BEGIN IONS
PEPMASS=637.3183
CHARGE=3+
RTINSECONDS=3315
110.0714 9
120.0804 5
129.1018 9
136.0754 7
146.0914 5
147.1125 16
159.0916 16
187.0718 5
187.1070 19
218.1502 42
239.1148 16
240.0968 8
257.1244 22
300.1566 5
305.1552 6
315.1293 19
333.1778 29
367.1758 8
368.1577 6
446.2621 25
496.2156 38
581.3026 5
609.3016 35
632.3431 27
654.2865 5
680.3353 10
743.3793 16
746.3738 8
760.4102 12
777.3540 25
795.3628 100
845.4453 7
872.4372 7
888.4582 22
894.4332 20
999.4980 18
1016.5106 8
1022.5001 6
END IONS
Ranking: {"HTQELADVQQQWLDAK": "99%"}
Calculated mass: 1908.9330 Da; Intensity explained: 86%; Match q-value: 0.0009; Measured neutral mass: 1908.933 Da; Residues the ladder does not order: H1-T2
Ions assigned:
  147.1125 y1
  218.1502 y2
  333.1778 y3
  446.2621 y4
  632.3431 y5
  760.4102 y6
  888.4582 y7
  1016.5106 y8
  239.1148 b2
  367.1758 b3
  496.2156 b4
  609.3016 b5
  305.1552 b5^2+
  680.3353 b6
  795.3628 b7
  894.4332 b8
  1022.5001 b9
  129.1018 y1-H2O
  743.3793 y6-NH3
  999.4980 y8-NH3
  240.0968 b4-NH3^2+
  777.3540 b7-H2O
  581.3026 a5
  187.0718 int(AD)
  257.1244 int(QQ)
  300.1566 int(LAD)
  110.0714 H immonium
  159.0916 W immonium

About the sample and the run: The proteins packaged in purified particles of medusavirus, a large DNA virus from hot spring water that infects Acanthamoeba, were identified. A single shotgun proteomics run of the purified virions was acquired. Recorded for this sample: organism: Medusavirus; material: purified virus particles; extract: whole virion proteins, tryptic digest; genome: AP018495. Digestion was done with trypsin. What were the spectra measured on? Q Exactive Plus.